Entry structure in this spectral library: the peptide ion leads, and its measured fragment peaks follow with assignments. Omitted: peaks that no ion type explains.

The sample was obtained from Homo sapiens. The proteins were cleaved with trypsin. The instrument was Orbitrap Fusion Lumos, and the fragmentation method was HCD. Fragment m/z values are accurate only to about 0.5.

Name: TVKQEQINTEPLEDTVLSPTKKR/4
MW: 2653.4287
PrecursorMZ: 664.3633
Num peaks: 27
173.1 100 a2
175.1 35 y1
183.1 68 b2-H2O
201.1 38 b2
216.1 22 y3^2
301.1 33 a3
358.9 16 y6^2
440.3 17 b4-NH3
457.3 23 b4
568.2 15 b5-H2O
610.3 18 y16^3
629.4 51 y5
630.5 19 y5+i
637.2 29 y11^2
693.8 24 y12^2
714.3 42 b6
716.4 67 y6
717.5 33 y6+i
742.4 99 y13^2
829.5 73 y7
830.6 31 y7+i
857.6 18 y15^2
928.6 23 y8
1029.6 60 y9
1144.5 16 y10
1273.8 30 y11
1274.7 18 y11+i
Estimated confidence: 0.99

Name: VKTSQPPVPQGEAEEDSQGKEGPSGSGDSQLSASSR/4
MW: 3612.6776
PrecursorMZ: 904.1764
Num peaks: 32
228.1 20 b2
349.2 20 y3
420.2 25 y4
507.3 75 y5
508.2 24 y5+i
526.3 20 b5-H2O
544.3 57 b5
620.4 61 y6
738.4 20 b7
748.4 18 y7
820.4 21 b8-NH3
835.4 54 y8
836.5 24 y8+i
837.5 100 b8
838.4 40 b8+i
961.4 34 y20^2
1007.5 24 y10
1019.1 22 y21^2
1024.4 41 y31^3
1083.5 17 y22^2
1148.4 19 y23^2
1151.6 22 y12
1184.0 17 y24^2
1248.6 30 b12
1276.6 28 y26^2
1335.7 21 y14
1336.5 16 y14+i
1389.1 17 y28^2
1390.1 21 b28^2
1392.7 55 y15
1393.6 40 y15+i
1521.7 26 y16
Estimated confidence: 0.99

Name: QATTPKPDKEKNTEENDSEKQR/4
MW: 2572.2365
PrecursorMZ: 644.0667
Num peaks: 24
172.1 64 a2
175.1 41 y1
200.0 28 b2
283.2 25 b3-H2O
301.2 30 b3
303.1 36 y2
324.2 32 y5^2
384.1 20 b4-H2O
431.2 26 y3
609.4 31 b6-H2O
629.3 25 y5-H2O
639.8 100 parent-H2O^4
647.3 71 y5
650.0 39 y16^3
675.3 20 y11^2
725.1 48 y18^3
803.8 18 y13^2
876.4 66 y7
925.8 22 y15^2
964.9 20 y16-H2O^2
973.9 41 y16^2
1005.5 49 y8
1086.9 21 y18^2
1235.6 37 y10
Estimated confidence: 0.99